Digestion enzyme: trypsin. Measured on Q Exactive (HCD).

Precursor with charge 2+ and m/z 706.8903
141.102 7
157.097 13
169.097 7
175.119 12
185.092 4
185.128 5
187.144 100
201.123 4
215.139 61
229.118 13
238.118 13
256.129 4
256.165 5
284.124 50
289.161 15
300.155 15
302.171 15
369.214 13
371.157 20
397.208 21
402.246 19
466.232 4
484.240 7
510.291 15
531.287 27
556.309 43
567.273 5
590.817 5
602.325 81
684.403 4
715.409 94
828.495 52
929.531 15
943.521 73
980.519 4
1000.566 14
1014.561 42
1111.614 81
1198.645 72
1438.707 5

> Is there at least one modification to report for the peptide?
Negative.

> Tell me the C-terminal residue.
Residue: arginine (R).

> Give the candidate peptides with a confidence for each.
TLSPADLLAELNR (confidence 0.99)

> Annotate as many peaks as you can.
175.119	y1
289.161	y2
402.246	y3
531.287	y4
602.325	y5
715.409	y6
828.495	y7
943.521	y8
1014.561	y9
1111.614	y10
556.309	y10^2+
1198.645	y11
215.139	b2
302.171	b3
590.817	y11-18^2+
567.273	b6-18
187.144	a2
141.102	internal-PA-28
157.097	internal-SP-28
169.097	internal-PA
185.092	internal-SP
185.128	internal-LA
201.123	internal-LS
229.118	internal-DL
238.118	internal-SPA-18
256.129	internal-SPA
284.124	internal-PAD
300.155	internal-ADL
369.214	internal-LSPA
371.157	internal-SPAD
397.208	internal-PADL
510.291	internal-PADLL

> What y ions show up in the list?
y1, y2, y3, y4, y5, y6, y7, y8, y9, y10 and y11.